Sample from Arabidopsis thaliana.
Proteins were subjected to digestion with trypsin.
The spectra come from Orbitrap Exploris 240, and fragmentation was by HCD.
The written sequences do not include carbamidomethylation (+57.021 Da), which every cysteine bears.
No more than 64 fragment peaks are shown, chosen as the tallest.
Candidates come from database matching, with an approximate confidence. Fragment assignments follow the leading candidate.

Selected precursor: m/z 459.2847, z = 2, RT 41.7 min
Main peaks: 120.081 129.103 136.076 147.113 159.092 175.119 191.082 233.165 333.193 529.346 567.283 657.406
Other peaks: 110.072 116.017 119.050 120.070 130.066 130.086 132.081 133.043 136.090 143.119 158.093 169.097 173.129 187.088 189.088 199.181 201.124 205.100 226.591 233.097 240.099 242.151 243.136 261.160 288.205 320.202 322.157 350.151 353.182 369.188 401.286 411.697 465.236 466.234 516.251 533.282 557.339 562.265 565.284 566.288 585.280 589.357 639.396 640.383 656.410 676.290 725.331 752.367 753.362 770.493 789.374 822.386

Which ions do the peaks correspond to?
mz,ion
175.119,y1 +R
288.205,y2 +L
401.286,y3 +L
529.346,y4 +Q
657.406,y5 +Q
770.493,y6 +L
261.160,b2 +FL
158.093,y1-NH3
640.383,y5-NH3
233.165,a2
120.081,immonium F

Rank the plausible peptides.
FLQQLLR (99%)

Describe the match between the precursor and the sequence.
The m/z calculates to 459.2820, so the error is +5.9 ppm.

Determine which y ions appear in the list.
y1, y2, y3, y4, y5 and y6.